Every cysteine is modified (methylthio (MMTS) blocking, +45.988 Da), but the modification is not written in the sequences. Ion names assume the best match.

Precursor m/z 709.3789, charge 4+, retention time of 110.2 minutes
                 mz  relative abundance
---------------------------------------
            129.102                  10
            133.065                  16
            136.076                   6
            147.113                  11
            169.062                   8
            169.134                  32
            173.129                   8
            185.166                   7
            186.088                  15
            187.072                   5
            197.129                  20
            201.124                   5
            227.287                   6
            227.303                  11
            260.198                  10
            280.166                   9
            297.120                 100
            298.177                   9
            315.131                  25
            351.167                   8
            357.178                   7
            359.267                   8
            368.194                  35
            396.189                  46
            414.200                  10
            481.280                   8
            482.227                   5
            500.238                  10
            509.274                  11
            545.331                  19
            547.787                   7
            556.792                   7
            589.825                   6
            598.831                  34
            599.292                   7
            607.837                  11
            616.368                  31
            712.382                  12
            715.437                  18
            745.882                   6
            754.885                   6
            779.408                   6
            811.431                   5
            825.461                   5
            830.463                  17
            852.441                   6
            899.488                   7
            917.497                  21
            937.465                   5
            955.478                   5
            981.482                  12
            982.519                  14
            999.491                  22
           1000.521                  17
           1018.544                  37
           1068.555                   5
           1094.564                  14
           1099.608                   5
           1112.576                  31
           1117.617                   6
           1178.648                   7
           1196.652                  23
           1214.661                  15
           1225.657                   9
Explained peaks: none
Proposed peptides: no confident match

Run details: Sample: Arabidopsis thaliana. The sample: strain: Col-0; material: seedlings, 7-day-old; extract: streptavidin pull-down of biotinylated proteins, on-bead trypsin digest. The digest was prepared with trypsin. The measurements used Orbitrap Exploris 480 as the mass spectrometer and HCD for fragmentation.